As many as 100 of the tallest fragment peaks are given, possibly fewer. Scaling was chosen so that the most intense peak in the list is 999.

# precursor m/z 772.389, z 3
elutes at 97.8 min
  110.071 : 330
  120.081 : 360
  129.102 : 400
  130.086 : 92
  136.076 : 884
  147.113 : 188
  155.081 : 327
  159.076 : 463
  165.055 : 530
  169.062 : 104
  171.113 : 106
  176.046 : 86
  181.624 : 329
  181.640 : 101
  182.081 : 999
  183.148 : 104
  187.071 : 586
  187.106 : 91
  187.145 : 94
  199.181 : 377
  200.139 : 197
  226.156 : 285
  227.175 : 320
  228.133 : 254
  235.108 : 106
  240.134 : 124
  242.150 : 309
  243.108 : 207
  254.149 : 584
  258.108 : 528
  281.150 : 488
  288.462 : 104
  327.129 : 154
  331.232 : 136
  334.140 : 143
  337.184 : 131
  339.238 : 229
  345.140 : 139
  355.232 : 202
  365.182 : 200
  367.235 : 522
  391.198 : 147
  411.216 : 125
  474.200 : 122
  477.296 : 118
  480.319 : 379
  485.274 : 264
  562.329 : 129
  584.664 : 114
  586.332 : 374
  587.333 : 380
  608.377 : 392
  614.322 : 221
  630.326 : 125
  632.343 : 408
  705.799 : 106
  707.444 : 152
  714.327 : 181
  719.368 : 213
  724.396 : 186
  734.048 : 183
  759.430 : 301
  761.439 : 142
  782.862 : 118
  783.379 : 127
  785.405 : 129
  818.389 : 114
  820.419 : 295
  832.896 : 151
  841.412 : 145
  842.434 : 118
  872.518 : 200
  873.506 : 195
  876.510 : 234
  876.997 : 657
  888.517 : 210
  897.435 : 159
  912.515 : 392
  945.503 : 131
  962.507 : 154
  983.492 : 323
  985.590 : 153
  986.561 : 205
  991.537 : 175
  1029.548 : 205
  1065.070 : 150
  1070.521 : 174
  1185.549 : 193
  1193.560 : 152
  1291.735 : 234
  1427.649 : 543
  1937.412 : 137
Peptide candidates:
#1 KEQVFSTYSDNQPGVLIQVY (99%)
Formula: C105H159N25O34
Theoretical neutral mass: 2314.1481 Da
Matched intensity: 37%
Cleavages seen: 11 of 19
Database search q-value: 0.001
Measured neutral mass: 2314.145 Da
Order taken from the database: K1-V4, N11-Q12, P13-L16, I17-Q18
Ions assigned: 120.081 [imm F], 136.076 [imm Y], 182.081 [y1+], 240.134 [b2-H2O+], 254.149 [internal-PGV], 281.150 [y2+], 355.232 [internal-LIQ], 367.235 [internal-PGVL], 391.198 [y3-H2O+], 480.319 [internal-PGVLI], 485.274 [b4+], 608.377 [internal-PGVLIQ], 614.322 [b5-H2O+], 632.343 [b5+], 714.327 [b12++], 719.368 [b6+], 782.862 [b14-NH3++], 820.419 [b7+], 888.517 [y8+], 897.435 [b16++], 983.492 [b8+], 1070.521 [b9+], 1185.549 [b10+], 1427.649 [b12+]

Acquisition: The material is from Arabidopsis thaliana. Experimental condition: genotype: DCS3 overexpression (HA tag); treatment: immunoprecipitation bait DCS3 (HA tag). The sample was digested using trypsin. Precursors were fragmented using HCD; instrument: Orbitrap Fusion.